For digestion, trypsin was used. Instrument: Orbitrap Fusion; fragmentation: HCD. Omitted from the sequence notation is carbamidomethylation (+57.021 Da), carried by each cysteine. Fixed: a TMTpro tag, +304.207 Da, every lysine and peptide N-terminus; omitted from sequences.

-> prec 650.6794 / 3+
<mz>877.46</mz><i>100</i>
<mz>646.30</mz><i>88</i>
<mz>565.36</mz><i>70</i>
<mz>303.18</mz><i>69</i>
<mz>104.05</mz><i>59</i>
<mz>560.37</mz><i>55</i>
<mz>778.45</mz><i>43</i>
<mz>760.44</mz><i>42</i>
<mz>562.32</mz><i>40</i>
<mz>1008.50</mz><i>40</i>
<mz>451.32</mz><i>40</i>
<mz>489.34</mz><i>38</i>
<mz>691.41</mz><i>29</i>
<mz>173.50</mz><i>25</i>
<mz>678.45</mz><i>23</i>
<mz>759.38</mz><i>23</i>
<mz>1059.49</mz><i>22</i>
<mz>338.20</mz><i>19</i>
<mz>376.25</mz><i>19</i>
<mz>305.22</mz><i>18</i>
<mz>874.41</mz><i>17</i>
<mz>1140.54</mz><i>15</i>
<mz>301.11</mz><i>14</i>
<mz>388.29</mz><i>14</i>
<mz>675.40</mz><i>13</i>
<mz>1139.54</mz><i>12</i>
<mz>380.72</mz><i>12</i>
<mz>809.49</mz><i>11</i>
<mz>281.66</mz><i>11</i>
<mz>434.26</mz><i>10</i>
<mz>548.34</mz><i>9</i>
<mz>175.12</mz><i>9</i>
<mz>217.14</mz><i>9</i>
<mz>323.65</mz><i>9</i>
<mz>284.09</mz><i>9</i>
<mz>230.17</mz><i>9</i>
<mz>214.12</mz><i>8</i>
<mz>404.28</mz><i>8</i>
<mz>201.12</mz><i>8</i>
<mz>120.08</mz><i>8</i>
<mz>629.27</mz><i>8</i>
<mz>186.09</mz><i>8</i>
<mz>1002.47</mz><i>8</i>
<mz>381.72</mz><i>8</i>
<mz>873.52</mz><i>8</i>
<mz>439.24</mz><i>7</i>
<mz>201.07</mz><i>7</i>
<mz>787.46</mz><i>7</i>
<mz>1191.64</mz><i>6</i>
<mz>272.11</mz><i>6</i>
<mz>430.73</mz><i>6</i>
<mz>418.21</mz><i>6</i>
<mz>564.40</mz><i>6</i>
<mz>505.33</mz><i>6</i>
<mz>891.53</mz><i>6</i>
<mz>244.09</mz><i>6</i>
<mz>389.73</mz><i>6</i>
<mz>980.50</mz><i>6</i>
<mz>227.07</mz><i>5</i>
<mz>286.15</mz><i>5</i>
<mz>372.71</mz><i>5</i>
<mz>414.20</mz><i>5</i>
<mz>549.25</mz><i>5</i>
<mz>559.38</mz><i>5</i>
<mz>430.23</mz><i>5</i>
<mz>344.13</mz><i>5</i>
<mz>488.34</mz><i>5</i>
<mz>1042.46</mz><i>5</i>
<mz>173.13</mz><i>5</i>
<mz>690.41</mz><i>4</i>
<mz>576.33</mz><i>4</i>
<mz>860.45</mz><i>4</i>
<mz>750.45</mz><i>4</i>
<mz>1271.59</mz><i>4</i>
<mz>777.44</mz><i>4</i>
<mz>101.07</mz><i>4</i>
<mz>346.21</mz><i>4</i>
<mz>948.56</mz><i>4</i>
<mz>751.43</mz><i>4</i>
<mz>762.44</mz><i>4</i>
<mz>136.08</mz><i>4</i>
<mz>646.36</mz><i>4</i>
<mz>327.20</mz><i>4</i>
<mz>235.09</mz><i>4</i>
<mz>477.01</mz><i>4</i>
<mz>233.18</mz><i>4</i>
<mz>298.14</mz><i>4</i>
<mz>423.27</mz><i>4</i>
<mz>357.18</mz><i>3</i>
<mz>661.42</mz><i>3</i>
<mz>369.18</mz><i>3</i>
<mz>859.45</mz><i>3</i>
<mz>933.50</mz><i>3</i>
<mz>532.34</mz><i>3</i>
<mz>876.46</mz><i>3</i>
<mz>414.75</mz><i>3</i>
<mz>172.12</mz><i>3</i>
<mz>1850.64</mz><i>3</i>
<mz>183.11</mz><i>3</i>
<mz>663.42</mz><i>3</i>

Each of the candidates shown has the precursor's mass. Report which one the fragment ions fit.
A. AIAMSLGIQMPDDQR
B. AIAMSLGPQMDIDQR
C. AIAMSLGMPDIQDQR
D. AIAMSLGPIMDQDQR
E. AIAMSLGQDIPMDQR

E; AIAMSLGQDIPMDQR.

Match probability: 90%
Peak labels: [(101.07, "Imm-Q"), (104.05, "Imm-M"), (173.13, "int SL-CO"), (175.12, "y1+"), (183.11, "int SL-H2O"), (186.09, "int GQ"), (201.12, "int SL"), (244.09, "int QD"), (286.15, "y2-NH3+"), (301.11, "int GQD"), (303.18, "y2+"), (305.22, "intact tag"), (323.65, "y5++"), (344.13, "int PMD"), (357.18, "int QDI"), (376.25, "b1+"), (414.20, "int LGQD"), (418.21, "y3+"), (489.34, "b2+"), (549.25, "y4+"), (560.37, "b3+"), (629.27, "y5-NH3+"), (646.30, "y5+"), (663.42, "a4+"), (691.41, "b4+"), (750.45, "a5+"), (759.38, "y6+"), (760.44, "b5-H2O+"), (778.45, "b5+"), (873.52, "b6-H2O+"), (874.41, "y7+"), (891.53, "b6+"), (948.56, "b7+"), (1002.47, "y8+"), (1042.46, "y9-NH3+"), (1059.49, "y9+"), (1191.64, "b9+")]
Likely co-fragmented peptide: EQLSDMMMINK, 3+, precursor 650.01. Ions: y1+ 451.32, b2+ 562.32, y2+ 565.36, b3+ 675.40, y3+ 678.45, b4+ 762.44, y4+ 809.49, b5+ 877.46, b6+ 1008.50, b7+ 1139.54